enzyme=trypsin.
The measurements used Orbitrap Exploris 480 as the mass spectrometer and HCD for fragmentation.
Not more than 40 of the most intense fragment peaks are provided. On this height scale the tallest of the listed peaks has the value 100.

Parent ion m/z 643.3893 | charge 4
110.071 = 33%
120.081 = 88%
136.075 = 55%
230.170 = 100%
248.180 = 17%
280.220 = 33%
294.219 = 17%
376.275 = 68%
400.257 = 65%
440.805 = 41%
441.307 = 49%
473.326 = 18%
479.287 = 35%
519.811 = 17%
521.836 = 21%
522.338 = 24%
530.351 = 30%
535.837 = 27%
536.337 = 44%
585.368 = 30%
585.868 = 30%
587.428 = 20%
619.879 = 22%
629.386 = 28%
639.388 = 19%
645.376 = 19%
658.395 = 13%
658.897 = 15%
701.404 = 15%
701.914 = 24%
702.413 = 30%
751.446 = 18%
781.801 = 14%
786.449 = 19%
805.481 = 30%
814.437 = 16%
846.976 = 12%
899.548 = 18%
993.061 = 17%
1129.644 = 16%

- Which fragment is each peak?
  120.08: imm(F); 230.17: cleaved tag; 294.22: b1++; 376.28: y1; 400.26: b3++; 440.81: y3++; 479.29: b5++; 535.84: b6++; 585.37: b7++; 585.87: b7++ isotope; 587.43: b1; 619.88: b8-H2O++; 701.40: y8++; 702.41: b9++

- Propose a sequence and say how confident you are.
  - [+229.1629]-K[+229.1629]PDGTLVSFTADFK[+229.1629]K[+229.1629]: 0.99